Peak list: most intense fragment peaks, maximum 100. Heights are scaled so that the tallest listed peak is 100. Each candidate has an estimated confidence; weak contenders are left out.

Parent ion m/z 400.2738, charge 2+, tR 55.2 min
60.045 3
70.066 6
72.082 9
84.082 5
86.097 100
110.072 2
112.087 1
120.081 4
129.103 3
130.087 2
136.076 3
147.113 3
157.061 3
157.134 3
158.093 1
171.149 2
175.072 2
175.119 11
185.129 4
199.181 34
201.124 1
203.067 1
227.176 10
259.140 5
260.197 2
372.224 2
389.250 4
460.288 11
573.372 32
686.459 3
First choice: LILALTR
Probability: 0.98
Modified residues: none
Elemental formula: C37H70N10O9
Bond coverage: 5 of 6
Precursor neutral mass: 798.533 Da
What each peak is:
mz,ion
86.097,imm L/I
112.087,imm R-NH3
157.134,LA-CO internal
158.093,y1-NH3
175.119,y1
185.129,LA internal
199.181,a2
227.176,b2
259.140,y2-NH3
372.224,y3-NH3
389.250,y3
460.288,y4
573.372,y5
686.459,y6

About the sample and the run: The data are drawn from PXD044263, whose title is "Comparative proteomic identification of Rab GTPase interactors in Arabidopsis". Sample species: Arabidopsis thaliana. Experimental condition: strain: Col-0; material: roots; treatment: naphthyl acetic acid; dose: 5 µM; time: 3 days after treatment (17 days growth); medium: 0.3x Murashige and Skoog, 1% sucrose, liquid; extract: anti-GFP co-immunoprecipitation of crosslinked microsomes. Proteins were subjected to digestion with trypsin. Measurements were performed with Q Exactive as the instrument.